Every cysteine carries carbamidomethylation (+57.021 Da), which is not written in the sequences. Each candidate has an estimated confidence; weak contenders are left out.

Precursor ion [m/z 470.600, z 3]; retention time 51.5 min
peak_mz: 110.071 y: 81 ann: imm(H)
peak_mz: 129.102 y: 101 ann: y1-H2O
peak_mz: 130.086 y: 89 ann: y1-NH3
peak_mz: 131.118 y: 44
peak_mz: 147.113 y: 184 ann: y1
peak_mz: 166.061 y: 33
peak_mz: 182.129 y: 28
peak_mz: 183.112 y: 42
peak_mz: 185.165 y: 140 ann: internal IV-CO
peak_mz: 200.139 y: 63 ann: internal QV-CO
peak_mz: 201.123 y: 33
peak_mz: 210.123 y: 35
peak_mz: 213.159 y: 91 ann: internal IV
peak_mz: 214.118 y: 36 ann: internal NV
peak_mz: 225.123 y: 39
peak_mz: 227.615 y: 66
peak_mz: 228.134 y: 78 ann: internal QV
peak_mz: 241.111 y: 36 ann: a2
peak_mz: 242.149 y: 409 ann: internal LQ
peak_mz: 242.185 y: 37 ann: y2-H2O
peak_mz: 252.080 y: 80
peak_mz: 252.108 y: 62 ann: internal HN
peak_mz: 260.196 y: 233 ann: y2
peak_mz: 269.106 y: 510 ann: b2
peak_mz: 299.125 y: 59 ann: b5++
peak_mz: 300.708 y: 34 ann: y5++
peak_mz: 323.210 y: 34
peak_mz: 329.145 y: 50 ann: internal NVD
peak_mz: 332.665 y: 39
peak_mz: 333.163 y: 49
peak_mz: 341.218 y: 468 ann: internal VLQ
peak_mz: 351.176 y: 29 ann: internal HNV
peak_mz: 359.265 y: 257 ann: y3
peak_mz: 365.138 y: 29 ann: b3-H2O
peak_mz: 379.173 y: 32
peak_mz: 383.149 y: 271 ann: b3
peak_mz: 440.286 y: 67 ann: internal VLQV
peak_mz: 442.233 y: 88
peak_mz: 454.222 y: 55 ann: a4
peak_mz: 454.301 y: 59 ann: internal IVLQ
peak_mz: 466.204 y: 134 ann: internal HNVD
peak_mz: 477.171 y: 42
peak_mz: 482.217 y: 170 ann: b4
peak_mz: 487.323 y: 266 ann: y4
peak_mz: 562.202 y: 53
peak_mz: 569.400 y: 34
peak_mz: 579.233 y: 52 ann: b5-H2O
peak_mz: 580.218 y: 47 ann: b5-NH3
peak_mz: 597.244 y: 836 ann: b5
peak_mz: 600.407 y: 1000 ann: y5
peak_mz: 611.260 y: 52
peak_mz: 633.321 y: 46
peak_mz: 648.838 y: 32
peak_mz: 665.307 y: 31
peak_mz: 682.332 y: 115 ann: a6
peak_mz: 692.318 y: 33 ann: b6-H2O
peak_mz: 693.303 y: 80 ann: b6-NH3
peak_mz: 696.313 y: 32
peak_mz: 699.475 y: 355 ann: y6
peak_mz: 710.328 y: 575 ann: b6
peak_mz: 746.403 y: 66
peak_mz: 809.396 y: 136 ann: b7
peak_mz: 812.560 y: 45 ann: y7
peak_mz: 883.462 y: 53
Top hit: MHNVDIVLQVLK via the M+1 peak - 90%
Modifications: none | Molecular formula: C63H109N17O17S | Calculated mass: 1407.7908 Da | Matched intensity: 87% | Cleavages seen: 10 of 11 | Precursor neutral mass: 1408.778 Da (M+1 peak)

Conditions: The analysed material came from Homo sapiens. Digestion was done with trypsin. Fragmentation by HCD.